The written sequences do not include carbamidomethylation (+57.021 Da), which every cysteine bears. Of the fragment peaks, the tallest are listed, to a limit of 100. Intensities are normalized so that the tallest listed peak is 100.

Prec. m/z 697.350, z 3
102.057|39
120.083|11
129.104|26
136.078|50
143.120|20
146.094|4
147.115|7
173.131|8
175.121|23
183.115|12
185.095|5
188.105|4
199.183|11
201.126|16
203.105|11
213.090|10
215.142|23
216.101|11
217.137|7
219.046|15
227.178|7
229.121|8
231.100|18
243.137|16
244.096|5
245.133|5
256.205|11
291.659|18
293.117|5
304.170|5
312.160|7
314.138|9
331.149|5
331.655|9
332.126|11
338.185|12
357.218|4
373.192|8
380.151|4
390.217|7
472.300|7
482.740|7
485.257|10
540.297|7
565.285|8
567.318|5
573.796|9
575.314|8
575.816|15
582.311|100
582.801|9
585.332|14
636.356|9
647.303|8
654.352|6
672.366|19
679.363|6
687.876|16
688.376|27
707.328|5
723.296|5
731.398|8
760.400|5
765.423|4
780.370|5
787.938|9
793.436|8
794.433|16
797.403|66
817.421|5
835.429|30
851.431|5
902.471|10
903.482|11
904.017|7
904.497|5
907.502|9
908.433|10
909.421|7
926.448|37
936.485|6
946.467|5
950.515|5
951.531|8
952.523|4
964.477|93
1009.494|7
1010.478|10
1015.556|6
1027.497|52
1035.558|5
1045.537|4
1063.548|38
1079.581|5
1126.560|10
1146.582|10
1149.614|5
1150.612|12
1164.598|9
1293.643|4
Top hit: KLDLDSYEVTETNPFYR
Certainty: secure
Mods: none
Share of listed intensity explained: 65%
Source protein: Class Ib ribonucleoside-diphosphate reductase assembly flavoprotein NrdI (nrdI, A0AAW9K4C6)
Fragment matches: 102.06 -> immonium E; 120.08 -> immonium F; 136.08 -> immonium Y; 173.13 -> internal VT-28; 175.12 -> y1; 183.12 -> internal VT-18; 188.11 -> internal TN-28; 201.13 -> internal VT; 203.11 -> internal TE-28; 213.09 -> internal TE-18; 216.10 -> internal TN; 217.14 -> internal PF-28; 229.12 -> internal LD; 231.10 -> internal TE; 245.13 -> internal PF; 291.66 -> y4^2; 293.12 -> internal YE; 338.19 -> y2; 357.22 -> b3; 380.15 -> internal SYE; 482.74 -> b8^2; 485.26 -> y3; 565.29 -> y4-17; 567.32 -> b5-18; 573.80 -> b10-18^2; 582.31 -> y4; 582.80 -> b10^2; 585.33 -> b5; 654.35 -> b6-18; 672.37 -> b6; 780.37 -> y6-17; 797.40 -> y6; 817.42 -> b7-18; 835.43 -> b7; 908.43 -> y7-18; 909.42 -> y7-17; 926.45 -> y7; 936.49 -> a8; 946.47 -> b8-18; 964.48 -> b8; 1009.49 -> y8-18; 1010.48 -> y8-17; 1027.50 -> y8; 1045.54 -> b9-18; 1063.55 -> b9; 1126.56 -> y9; 1146.58 -> b10-18; 1164.60 -> b10; 1293.64 -> b11

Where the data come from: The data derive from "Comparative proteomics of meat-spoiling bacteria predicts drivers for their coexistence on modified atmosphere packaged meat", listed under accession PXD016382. Sample details: material: bacterial cells; medium: meat simulation medium; time: exponential growth phase. Protease: trypsin. Instrument: Q Exactive HF-X; fragmentation: HCD.